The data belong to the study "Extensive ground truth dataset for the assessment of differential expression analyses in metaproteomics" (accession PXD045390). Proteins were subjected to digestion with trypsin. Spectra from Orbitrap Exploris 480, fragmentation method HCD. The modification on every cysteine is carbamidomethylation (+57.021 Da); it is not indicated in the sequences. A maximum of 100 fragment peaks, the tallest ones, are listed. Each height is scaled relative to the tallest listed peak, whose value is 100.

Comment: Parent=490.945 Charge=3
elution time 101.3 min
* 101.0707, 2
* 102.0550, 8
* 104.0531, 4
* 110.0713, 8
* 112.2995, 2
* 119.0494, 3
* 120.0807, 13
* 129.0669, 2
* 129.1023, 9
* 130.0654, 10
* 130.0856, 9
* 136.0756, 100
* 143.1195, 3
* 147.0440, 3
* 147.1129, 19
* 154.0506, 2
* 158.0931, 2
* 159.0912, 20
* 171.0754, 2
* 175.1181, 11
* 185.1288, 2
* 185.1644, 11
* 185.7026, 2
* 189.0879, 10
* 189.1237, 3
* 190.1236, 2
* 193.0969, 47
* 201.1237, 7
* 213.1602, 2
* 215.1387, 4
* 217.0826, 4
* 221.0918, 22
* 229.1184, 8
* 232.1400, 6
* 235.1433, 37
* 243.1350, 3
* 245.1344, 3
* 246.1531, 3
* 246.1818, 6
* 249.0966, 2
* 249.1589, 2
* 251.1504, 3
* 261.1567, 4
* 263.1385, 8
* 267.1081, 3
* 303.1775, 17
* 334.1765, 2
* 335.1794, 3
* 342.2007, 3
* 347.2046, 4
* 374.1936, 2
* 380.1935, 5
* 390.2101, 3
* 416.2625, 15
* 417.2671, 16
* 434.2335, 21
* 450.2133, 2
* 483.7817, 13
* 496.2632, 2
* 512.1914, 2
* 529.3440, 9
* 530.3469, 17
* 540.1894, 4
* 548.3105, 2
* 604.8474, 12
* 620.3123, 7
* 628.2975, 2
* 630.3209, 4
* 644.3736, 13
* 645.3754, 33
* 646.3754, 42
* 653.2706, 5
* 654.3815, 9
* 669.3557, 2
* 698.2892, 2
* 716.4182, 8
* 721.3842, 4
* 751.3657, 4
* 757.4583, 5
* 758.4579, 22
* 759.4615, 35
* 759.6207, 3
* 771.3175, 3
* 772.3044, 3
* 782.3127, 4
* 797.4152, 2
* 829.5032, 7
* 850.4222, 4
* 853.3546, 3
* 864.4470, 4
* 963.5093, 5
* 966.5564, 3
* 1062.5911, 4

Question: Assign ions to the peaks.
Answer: 147.1129 (y1 +K) | 246.1818 (y2 +V) | 716.4182 (y6) | 829.5032 (y7 +L) | 966.5564 (y8 +H) | 483.7817 (y8++) | 548.3105 (y9++ +E) | 604.8474 (y10++ +L) | 654.3815 (y11++ +V) | 263.1385 (b2 +YV) | 129.1023 (y1-H2O) | 130.0856 (y1-NH3) | 645.3754 (y11-H2O++) | 235.1433 (a2) | 342.2007 (int VLE) | 380.1935 (int LEH) | 102.0550 (E immonium) | 110.0713 (H immonium) | 136.0756 (Y immonium)

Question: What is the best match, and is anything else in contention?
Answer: YVLEHLEELVVK (0.99)

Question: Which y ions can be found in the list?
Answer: y1, y2, y6, y7, y8, y9, y10 and y11.

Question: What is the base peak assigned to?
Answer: The peak at m/z 136.0756 is the ion Y immonium, which here means the immonium ion of tyrosine.

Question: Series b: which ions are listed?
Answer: b2.